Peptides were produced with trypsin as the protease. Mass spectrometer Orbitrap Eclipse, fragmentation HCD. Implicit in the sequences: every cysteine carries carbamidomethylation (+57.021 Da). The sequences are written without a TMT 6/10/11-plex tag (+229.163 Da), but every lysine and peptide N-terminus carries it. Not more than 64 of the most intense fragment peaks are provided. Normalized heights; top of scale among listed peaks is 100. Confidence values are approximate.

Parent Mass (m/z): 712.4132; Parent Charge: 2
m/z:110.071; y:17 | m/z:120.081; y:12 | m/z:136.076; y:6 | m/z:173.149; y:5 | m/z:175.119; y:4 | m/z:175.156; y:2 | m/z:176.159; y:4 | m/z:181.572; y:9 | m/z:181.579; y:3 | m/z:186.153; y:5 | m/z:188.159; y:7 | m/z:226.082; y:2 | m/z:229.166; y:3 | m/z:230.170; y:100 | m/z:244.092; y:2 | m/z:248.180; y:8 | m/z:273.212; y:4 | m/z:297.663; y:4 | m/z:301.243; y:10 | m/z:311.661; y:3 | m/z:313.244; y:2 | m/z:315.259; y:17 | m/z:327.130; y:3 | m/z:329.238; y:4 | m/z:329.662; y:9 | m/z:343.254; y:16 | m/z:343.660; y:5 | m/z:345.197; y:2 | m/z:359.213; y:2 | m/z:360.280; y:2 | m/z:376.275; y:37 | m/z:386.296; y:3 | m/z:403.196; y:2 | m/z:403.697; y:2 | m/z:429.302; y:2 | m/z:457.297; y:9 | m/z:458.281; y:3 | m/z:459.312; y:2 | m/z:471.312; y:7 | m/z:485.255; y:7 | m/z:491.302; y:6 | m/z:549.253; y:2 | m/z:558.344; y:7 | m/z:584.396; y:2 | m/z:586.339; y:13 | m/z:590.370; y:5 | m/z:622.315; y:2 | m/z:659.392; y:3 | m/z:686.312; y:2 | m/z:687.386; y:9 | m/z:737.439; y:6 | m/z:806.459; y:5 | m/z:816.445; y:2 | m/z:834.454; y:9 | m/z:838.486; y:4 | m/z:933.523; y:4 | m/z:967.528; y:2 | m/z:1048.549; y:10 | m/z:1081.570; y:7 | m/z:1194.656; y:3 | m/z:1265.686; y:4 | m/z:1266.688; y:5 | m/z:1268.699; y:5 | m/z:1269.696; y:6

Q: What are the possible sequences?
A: INETFVDK
Reliability: very strong, 99%

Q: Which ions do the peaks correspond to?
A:
120.081 F immonium
230.170 intact tag
315.259 a1
343.254 b1
376.275 y1
429.302 a2
457.297 b2
491.302 y2
558.344 a3
586.339 b3
590.370 y3
659.392 a4
687.386 b4
737.439 y4
806.459 a5
816.445 b5-H2O
834.454 b5
838.486 y5
933.523 b6
967.528 y6
1048.549 b7
1081.570 y7

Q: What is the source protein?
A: Peptidyl-prolyl cis-trans isomerase-like 4 (Ppil4, Q9CXG3), residues 139 to 146.

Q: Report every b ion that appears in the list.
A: b1, b2, b3, b4, b5, b6 and b7.